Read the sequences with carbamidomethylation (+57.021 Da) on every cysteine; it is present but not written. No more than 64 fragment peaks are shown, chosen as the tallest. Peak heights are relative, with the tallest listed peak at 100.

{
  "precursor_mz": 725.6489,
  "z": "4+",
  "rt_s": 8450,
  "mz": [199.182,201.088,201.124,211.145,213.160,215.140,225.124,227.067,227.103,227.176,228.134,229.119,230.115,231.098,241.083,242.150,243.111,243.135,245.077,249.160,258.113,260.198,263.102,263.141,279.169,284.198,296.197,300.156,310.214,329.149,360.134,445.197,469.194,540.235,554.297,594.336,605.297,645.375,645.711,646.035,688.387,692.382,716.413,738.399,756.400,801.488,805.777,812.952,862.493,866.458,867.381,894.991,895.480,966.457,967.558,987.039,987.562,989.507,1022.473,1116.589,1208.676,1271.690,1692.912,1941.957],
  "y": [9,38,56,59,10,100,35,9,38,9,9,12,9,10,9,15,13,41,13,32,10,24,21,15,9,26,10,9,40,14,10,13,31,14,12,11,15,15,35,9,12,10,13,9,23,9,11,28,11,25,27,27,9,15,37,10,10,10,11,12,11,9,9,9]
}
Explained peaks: y11++ = 692.382; y12++ +Q = 756.400; y13++ +I = 812.952; y14++ +V = 862.493; y16++ +PL = 967.558; y16+++ = 645.375; b5 = 605.297; b7 +FD = 867.381; b8 +V = 966.457; a2 = 249.160; y16+++ M+1 = 645.711
Proposed peptide: YLQEAFDVPLVIQLTDDEKFFLKK
Reliability: 90%
Modified residues: none
Monoisotopic mass: 2898.5419 Da
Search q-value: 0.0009
Species: Nematostella vectensis
Order taken from the database: Y1-A5, F6-D7, P9-L10, L14-K24

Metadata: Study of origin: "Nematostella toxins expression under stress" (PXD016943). The sample material stems from Nematostella vectensis. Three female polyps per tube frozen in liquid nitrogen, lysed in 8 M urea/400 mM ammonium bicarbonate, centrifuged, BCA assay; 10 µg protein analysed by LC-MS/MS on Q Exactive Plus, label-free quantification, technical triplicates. The sample: material: whole polyps (3 females pooled); strain: North Carolina population; treatment: control (20 °C, normal conditions). Digest: trypsin. The data were collected using HCD fragmentation.